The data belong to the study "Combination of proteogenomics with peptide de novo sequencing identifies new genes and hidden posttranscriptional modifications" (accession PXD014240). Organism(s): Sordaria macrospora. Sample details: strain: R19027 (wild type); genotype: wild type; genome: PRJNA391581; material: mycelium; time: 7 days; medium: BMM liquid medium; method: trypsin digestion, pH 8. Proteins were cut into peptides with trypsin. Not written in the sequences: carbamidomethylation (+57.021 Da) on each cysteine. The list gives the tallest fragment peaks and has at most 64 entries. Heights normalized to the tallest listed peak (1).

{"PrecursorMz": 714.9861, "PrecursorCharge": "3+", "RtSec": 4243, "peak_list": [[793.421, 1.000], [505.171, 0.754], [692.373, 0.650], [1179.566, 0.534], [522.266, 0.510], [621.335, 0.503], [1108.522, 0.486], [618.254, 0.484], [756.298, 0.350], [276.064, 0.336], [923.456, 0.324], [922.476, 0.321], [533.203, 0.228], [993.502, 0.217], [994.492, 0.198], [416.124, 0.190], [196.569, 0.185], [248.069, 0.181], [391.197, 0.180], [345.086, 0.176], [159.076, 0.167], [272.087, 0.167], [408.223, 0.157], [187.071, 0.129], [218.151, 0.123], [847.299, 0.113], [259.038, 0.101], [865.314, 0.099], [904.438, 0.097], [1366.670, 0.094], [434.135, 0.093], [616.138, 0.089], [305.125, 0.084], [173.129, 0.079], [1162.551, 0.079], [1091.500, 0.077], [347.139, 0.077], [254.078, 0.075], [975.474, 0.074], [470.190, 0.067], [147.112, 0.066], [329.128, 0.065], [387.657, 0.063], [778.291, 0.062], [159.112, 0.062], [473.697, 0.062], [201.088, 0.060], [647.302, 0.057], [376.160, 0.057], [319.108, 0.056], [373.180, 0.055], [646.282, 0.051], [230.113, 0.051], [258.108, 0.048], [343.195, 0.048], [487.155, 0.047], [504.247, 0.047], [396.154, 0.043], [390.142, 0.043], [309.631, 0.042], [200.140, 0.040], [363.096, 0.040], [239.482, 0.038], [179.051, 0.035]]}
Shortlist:
#1 DCSAAICSVADAETAVNW[+3.9949]AK: 90%
Modified residues: oxidation to kynurenine on W18
Mass error: +0.3 ppm
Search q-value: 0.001
Protein's organism: Sordaria macrospora
Precursor neutral mass: 2141.936 Da
Peak annotations: y(1) at 147.112, int. SA at 159.076, int. AD at 187.071, y(2)-H2O at 200.140, int. AE at 201.088, y(2) at 218.151, int. SAA at 230.113, a(2) at 248.069, int. ADA at 258.108, b(2) at 276.064, int. NW[+3.9949] at 305.125, int. CSA at 319.108, int. CSV-H2O at 329.128, int. SAAI at 343.195, b(3)-H2O at 345.086, int. CSV at 347.139, b(3) at 363.096, int. NW[+3.9949]A at 376.160, int. CSAA at 390.142, y(3)-NH3 at 391.197, y(3) at 408.223, b(4)-H2O at 416.124, b(4) at 434.135, b(5)-H2O at 487.155, b(5) at 505.171, y(4) at 522.266, b(6) at 618.254, y(5) at 621.335, y(6) at 692.373, b(7) at 778.291, y(7) at 793.421, b(8)-H2O at 847.299, b(8) at 865.314, y(8)-H2O at 904.438, y(8) at 922.476, y(9)-H2O at 975.474, y(9) at 993.502, y(10)-NH3 at 1091.500, y(10) at 1108.522, y(11)-NH3 at 1162.551, y(11) at 1179.566